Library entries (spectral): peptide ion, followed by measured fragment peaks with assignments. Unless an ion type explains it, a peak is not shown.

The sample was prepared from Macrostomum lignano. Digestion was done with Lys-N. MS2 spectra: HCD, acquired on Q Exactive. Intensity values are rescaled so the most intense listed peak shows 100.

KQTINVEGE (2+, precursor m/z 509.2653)
101.072(6) "Q immonium"
101.108(4) "a1"
102.056(74) "E immonium"
130.050(63) "y1-H2O"
148.061(100) "y1"
187.072(46) "y2-H2O"
205.082(97) "y2"
239.150(8) "b2-H2O"
240.135(12) "b2-NH3"
257.161(12) "b2"
293.172(6) "b5(2+)"
316.114(13) "y3-H2O"
329.182(10) "internal TIN"
334.125(6) "y3"
343.161(8) "internal NVE"
358.209(9) "b3"
428.253(7) "internal TINV"
443.298(4) "a4"
453.282(4) "b4-H2O"
471.293(13) "b4"
568.310(20) "b5-NH3"
585.337(28) "b5"
656.410(9) "a6"
666.395(5) "b6-H2O"
667.381(9) "b6-NH3"
684.406(27) "b6"
795.443(6) "b7-H2O"
813.448(9) "b7"
Confidence: 0.99

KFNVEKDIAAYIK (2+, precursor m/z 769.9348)
101.108(7) "a1"
120.081(13) "F immonium"
129.103(100) "y1-H2O"
130.087(27) "y1-NH3"
136.076(46) "Y immonium"
147.113(55) "y1"
185.129(4) "internal IA"
186.124(9) "internal NV-CO"
201.124(5) "internal VE-CO"
207.113(4) "internal AY-CO"
214.119(6) "internal NV"
229.119(5) "internal VE"
235.108(6) "internal AY"
242.187(5) "y2-H2O"
248.177(3) "a2"
249.160(8) "internal YI-CO"
258.161(7) "b2-H2O"
259.145(3) "b2-NH3"
260.197(37) "y2"
262.119(13) "internal FN"
276.171(7) "b2"
277.155(3) "internal YI"
300.156(4) "internal DIA"
306.145(5) "internal AAY"
343.161(3) "internal NVE"
361.187(6) "internal FNV"
371.192(6) "internal DIAA"
372.204(6) "b3-H2O"
373.188(9) "b3-NH3"
390.214(7) "b3"
419.229(4) "internal IAAY"
423.260(17) "y3"
461.288(12) "a4"
472.256(7) "b4-NH3"
489.283(10) "b4"
494.298(11) "y4"
523.289(3) "b9(2+)"
558.808(5) "b10(2+)"
565.336(11) "y5"
601.302(3) "b5-NH3"
618.327(14) "b5"
632.353(11) "y11(2+)"
640.338(10) "b11(2+)"
678.419(9) "y6"
696.881(4) "b12(2+)"
705.886(12) "y12(2+)"
746.422(5) "b6"
760.931(3) "parent-H2O(2+)"
761.423(6) "parent-NH3(2+)"
775.438(4) "y7-H2O"
793.447(11) "y7"
843.436(4) "b7-H2O"
861.447(6) "b7"
921.542(11) "y8"
974.531(6) "b8"
1045.568(5) "b9"
1050.585(18) "y9"
1116.607(12) "b10"
1149.655(7) "y10"
1263.697(10) "y11"
1279.671(15) "b11"
1392.756(4) "b12"
1410.768(5) "y12"
Confidence: 0.99

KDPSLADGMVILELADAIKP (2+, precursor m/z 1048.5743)
101.108(8) "a1"
102.056(8) "E immonium"
116.071(10) "y1"
226.119(25) "b2-H2O"
226.156(12) "y2-H2O"
227.103(8) "b2-NH3"
227.140(7) "y2-NH3"
244.129(34) "b2"
244.166(100) "y2"
258.109(16) "internal ADA"
280.166(13) "internal PSL-H2O"
282.109(11) "internal DPS-H2O"
298.176(20) "internal PSL"
300.119(10) "internal DPS"
300.156(28) "internal LAD"
356.217(15) "internal ILE"
357.252(7) "y3"
369.214(14) "internal PSLA"
371.194(17) "internal LADA"
411.190(8) "b4-NH3"
428.216(8) "b4"
428.286(12) "y4"
429.198(14) "internal ELAD"
484.242(27) "internal PSLAD"
541.302(22) "b5"
543.315(7) "y5"
564.293(11) "b11(2+)"
612.335(18) "b6"
620.837(16) "b12(2+)"
676.354(8) "b13-H2O(2+)"
685.357(39) "b13(2+)"
727.364(25) "b7"
741.899(14) "b14(2+)"
834.933(12) "b16(2+)"
835.435(16) "b16(2+) M+1"
856.472(7) "y8"
915.423(15) "b9"
927.004(7) "b18(2+)"
969.565(13) "y9"
1014.493(37) "b10"
1082.649(9) "y10"
1127.578(45) "b11"
1240.665(21) "b12"
1369.701(21) "b13"
1482.782(8) "b14"
1484.802(9) "y14"
1555.842(11) "y15"
1739.897(11) "b17"
1852.972(12) "b18"
1853.989(15) "b18 M+1"
Confidence: 0.99

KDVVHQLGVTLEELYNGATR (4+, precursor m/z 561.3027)
101.072(3) "Q immonium"
102.056(35) "E immonium"
110.072(7) "H immonium"
136.076(100) "Y immonium"
158.093(4) "y1-NH3"
175.119(15) "y1"
187.144(13) "internal TL-CO"
197.129(5) "internal TL-H2O"
201.124(3) "internal VT"
215.139(18) "internal TL"
240.135(3) "internal GVT-H2O"
241.082(9) "internal EE-H2O"
243.110(3) "internal NGA"
243.134(8) "internal LE"
244.128(4) "b2"
258.145(3) "internal GVT"
259.093(12) "internal EE"
259.140(9) "y2-NH3"
266.125(2) "internal HQ"
276.167(9) "y2"
278.114(6) "internal YN"
326.171(2) "b3-NH3"
332.656(3) "y6-NH3(2+)"
335.135(2) "internal YNG"
343.197(3) "b3"
344.180(4) "internal TLE"
347.204(5) "y3"
354.197(3) "b6(2+)"
372.177(7) "internal LEE"
387.199(3) "y4-NH3"
404.226(44) "y4"
410.738(3) "b7(2+)"
439.249(8) "b8(2+)"
442.267(5) "b4"
473.225(3) "internal TLEE"
488.783(13) "b9(2+)"
501.242(17) "y5-NH3"
518.269(79) "y5"
530.302(30) "b10-H2O(2+)"
539.307(26) "b10(2+)"
579.328(7) "b5"
586.844(11) "b11-H2O(2+)"
595.850(14) "b11(2+)"
651.861(3) "b12-NH3(2+)"
660.371(19) "b12(2+)"
664.306(14) "y6-NH3"
681.333(66) "y6"
707.383(5) "b6"
716.378(3) "b13-NH3(2+)"
724.892(12) "b13(2+)"
777.391(3) "y7-NH3"
781.431(3) "b14(2+)"
794.417(12) "y7"
820.468(7) "b7"
877.491(5) "b8"
905.447(2) "y8-H2O"
923.458(6) "y8"
976.559(11) "b9"
1059.595(5) "b10-H2O"
1077.607(6) "b10"
1190.686(3) "b11"
1319.734(2) "b12"
Confidence: 0.99